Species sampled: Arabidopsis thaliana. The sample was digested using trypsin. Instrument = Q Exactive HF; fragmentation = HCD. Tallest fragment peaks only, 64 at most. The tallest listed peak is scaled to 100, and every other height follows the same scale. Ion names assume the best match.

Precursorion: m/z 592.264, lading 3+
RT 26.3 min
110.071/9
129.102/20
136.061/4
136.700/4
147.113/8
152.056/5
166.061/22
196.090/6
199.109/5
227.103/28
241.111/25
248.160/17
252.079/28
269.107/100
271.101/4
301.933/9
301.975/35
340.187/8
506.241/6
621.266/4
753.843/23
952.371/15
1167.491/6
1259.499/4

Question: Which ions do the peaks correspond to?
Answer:
- 147.113: y1 +K
- 248.160: y2 +T
- 506.241: y4 +EE
- 621.266: y5 +D
- 952.371: y8 +SED
- 1167.491: y10 +SK
- 753.843: y13^2+ +PEI
- 269.107: b2 +MH
- 129.102: y1-H2O
- 241.111: a2
- 199.109: int PE-CO
- 227.103: int PE
- 340.187: int PEI
- 110.071: immonium H

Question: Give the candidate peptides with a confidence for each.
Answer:
#1 MHPEISKSEDDEETK: very high, 99%